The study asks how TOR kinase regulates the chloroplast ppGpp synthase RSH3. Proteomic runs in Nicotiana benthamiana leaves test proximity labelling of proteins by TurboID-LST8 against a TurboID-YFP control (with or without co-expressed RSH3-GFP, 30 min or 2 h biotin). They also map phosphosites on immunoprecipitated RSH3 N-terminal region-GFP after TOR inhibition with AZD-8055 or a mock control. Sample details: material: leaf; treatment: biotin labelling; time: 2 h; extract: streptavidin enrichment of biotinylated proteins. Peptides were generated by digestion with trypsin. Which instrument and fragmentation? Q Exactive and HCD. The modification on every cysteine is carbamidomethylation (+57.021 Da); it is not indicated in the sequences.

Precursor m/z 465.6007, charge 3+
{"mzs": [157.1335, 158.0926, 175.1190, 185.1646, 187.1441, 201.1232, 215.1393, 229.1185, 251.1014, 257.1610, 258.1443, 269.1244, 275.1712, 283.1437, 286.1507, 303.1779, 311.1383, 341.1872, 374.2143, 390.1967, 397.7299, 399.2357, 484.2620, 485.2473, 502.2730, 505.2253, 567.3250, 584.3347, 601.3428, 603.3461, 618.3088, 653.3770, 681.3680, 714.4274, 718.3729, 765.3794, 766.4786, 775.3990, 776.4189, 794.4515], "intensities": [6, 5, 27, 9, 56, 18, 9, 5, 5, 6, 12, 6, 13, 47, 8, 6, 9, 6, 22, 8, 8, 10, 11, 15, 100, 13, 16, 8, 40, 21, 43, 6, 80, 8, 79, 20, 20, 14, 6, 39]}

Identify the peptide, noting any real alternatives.
1) ERLPANLVQAQR (99%)

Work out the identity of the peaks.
[(158.0926, "y1-17"), (175.1190, "y1"), (269.1244, "b2-17"), (286.1507, "b2"), (303.1779, "y2"), (341.1872, "b6(2+)"), (374.2143, "y3"), (397.7299, "b7(2+)"), (399.2357, "b3"), (484.2620, "y4-18"), (485.2473, "y4-17"), (502.2730, "y4"), (567.3250, "b5"), (601.3428, "y5"), (653.3770, "a6"), (681.3680, "b6"), (714.4274, "y6"), (794.4515, "b7")]

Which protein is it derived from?
6-phosphogluconate dehydrogenase, decarboxylating (LOC104224394, A0A1U7W6T5, Nicotiana sylvestris), residues 444 to 455; the same sequence is also encoded elsewhere (other genes: 4).

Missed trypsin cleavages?
After R2; 1 in total.

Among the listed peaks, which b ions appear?
b2, b3, b5, b6 and b7.

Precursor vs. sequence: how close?
+0.9 ppm, based on a calculated m/z of 465.6003.